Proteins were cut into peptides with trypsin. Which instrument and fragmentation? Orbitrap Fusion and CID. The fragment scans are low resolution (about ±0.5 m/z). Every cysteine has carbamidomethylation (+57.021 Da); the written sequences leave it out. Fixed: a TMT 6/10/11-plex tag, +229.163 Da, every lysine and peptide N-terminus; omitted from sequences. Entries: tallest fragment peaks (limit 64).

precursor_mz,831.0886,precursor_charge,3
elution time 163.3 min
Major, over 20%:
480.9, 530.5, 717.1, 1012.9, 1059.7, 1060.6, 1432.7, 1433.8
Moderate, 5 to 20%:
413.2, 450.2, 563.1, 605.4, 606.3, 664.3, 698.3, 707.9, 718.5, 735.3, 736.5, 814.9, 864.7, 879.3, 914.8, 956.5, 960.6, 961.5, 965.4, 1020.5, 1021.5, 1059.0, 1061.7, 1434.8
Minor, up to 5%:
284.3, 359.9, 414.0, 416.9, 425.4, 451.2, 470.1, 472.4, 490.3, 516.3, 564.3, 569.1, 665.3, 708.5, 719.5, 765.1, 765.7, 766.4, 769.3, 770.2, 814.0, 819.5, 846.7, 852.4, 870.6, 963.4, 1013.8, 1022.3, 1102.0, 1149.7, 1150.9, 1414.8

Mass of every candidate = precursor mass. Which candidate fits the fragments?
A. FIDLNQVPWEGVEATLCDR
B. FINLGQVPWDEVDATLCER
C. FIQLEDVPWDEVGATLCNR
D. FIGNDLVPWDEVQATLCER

A = FIDLNQVPWEGVEATLCDR. The matched b and y ions number 16 for A, 4 for B, 1 for C and 1 for D.

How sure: 99%
Fragment matches: y3+ (450.2); y4+ (563.1); y5+ (664.3); y6+ (735.3); y8+ (963.4); y9+ (1020.5); y10+ (1149.7); y12+ (1432.7); y12++ (717.1); y13++ (766.4); b2+ (490.3); b3+ (605.4); b4+ (718.5); b6+ (960.6); b6++ (480.9); b7+ (1059.7); b7++ (530.5); b11++ (765.1); b12++ (814.9); b14++ (914.8); b15++ (965.4); y12-H2O++ (707.9); b2-H2O+ (472.4); b16-H2O++ (1012.9); y3+ 13C (451.2); y4+ 13C (564.3); b3+ 13C (606.3); y5+ 13C (665.3); b4+ 13C (719.5); b6+ 13C (961.5); y9+ 13C (1021.5); b7+ 13C (1060.6); y12+ 13C (1433.8)